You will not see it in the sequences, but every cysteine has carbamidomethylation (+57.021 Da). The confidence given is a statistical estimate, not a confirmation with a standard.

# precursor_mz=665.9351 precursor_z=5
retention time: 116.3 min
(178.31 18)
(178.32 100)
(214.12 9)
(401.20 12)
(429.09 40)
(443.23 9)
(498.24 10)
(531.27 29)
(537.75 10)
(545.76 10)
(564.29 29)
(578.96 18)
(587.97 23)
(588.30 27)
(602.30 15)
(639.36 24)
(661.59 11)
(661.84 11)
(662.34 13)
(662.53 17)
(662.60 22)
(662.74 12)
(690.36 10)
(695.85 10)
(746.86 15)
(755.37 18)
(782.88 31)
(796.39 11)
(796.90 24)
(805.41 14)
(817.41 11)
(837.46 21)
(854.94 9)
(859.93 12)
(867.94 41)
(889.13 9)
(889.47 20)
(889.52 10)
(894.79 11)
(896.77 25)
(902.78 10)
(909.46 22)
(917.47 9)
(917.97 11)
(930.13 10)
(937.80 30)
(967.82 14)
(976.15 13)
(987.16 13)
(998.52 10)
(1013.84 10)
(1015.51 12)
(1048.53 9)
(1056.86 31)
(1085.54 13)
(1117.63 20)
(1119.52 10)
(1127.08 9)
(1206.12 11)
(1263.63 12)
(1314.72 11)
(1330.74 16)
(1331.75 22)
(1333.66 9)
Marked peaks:
ion	m/z
y6	817.41
y9²⁺ +ASD	545.76
y10²⁺ +L	602.30
y13²⁺ +FDV	782.88
y15²⁺ +VA	867.94
y15³⁺	578.96
y16²⁺ +V	917.47
z6²⁺	401.20
z9²⁺ +ASD	537.75
z15²⁺	859.93
z16²⁺ +V	909.46
z24³⁺	896.77
z28³⁺	1015.51
b14²⁺	746.86
b14³⁺	498.24
b15²⁺ +V	796.39
b15³⁺	531.27
b16³⁺ +V	564.29
b17³⁺ +A	587.97
c6	639.36
c8 +TP	837.46
c14²⁺	755.37
c21²⁺	1127.08
c23²⁺ +AS	1206.12
c24²⁺ +D	1263.63
c25³⁺ +R	894.79
c26³⁺ +E	937.80
c27³⁺ +D	976.15
c28³⁺ +L	1013.84
c29³⁺ +E	1056.86
precursor-H2O⁵⁺	662.34
precursor-NH3⁵⁺	662.53
b17³⁺ iso1	588.30
precursor-NH3⁵⁺ iso1	662.74
y16²⁺ iso1	917.97
Putative peptide: HQSGIVTPRPACGMVVAFDVLASDREDLER [firm, 99%]
Modifications: only the fixed ones
Formula: C141H229N43O46S2
Theoretical neutral mass: 3324.6343 Da
Share of listed intensity explained: 56%
Bonds covered: 16 of 29
Neutral mass: 3324.639 Da

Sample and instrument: Peptides were produced with trypsin as the protease. Fragmentation method: EThcD.